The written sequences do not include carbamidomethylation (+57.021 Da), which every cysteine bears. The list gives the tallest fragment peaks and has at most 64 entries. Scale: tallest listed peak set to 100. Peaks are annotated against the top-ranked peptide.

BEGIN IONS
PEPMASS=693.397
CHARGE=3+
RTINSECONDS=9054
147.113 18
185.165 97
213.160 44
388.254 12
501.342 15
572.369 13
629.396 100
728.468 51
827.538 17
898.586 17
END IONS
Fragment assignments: y1 (147.113), a2 (185.165), b2 (213.160), y4 (388.254), y5 (501.342), y6 (572.369), y7 (629.396), y8 (728.468), y9 (827.538), y10 (898.586)
Rank 1: VITSTLSDIYSAVVGAIGALK (confidence 65%) or VITSTLSDLYSAVVGAIGALK (confidence 20%)
The I/L forms fit the peaks equally well.
Observed mass: 2077.169 Da

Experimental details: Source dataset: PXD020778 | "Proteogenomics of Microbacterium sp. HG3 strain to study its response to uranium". The sample under study is from Microbacterium sp. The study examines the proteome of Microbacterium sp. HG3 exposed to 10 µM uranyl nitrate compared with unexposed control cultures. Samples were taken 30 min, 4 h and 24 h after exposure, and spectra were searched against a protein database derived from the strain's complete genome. Sample details: strain: HG3. Digest: trypsin. MS/MS acquired on Q Exactive HF.